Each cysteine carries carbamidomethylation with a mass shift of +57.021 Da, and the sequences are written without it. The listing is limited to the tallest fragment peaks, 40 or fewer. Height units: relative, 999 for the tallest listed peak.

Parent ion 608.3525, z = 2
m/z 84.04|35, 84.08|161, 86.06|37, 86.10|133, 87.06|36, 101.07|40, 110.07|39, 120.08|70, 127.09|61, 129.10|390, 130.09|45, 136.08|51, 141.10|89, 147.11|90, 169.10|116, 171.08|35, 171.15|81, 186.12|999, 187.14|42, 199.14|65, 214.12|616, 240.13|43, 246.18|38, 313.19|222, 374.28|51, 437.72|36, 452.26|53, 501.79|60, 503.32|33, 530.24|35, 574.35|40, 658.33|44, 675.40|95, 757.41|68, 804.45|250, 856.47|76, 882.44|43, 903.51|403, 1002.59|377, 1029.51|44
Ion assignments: 147.11 [y1]; 246.18 [y2]; 374.28 [y3]; 503.32 [y4]; 574.35 [y5]; 675.40 [y6]; 804.45 [y7]; 903.51 [y8]; 452.26 [y8^2]; 1002.59 [y9]; 501.79 [y9^2]; 214.12 [b2]; 313.19 [b3]; 129.10 [y1-18]; 130.09 [y1-17]; 87.06 [a1]; 186.12 [a2]; 171.15 [internal VV-28]; 199.14 [internal VV]; 84.04 [imm. E-18]; 84.08 [imm. K-17]
Candidates, best first:
1. NVVVETAEKVK: 0.99
PTMs: none
Formula: C53H94N14O18
Calculated monoisotopic mass: 1214.6871 Da
Precursor mass error: +2.8 ppm
Share of listed intensity explained: 79%
Protein's organism: Anaerostipes caccae
Precursor neutral mass: 1214.690 Da
Stretches of unproven order: N1-V2

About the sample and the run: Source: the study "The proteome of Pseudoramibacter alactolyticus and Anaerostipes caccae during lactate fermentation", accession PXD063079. Species in the dataset: Anaerostipes caccae and Pseudoramibacter alactolyticus. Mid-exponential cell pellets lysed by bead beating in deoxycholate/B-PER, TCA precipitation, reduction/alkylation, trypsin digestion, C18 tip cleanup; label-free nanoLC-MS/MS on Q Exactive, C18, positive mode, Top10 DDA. Experimental condition: material: cells; time: mid-exponential phase. Digested with trypsin. Run on Q Exactive, fragmented with HCD.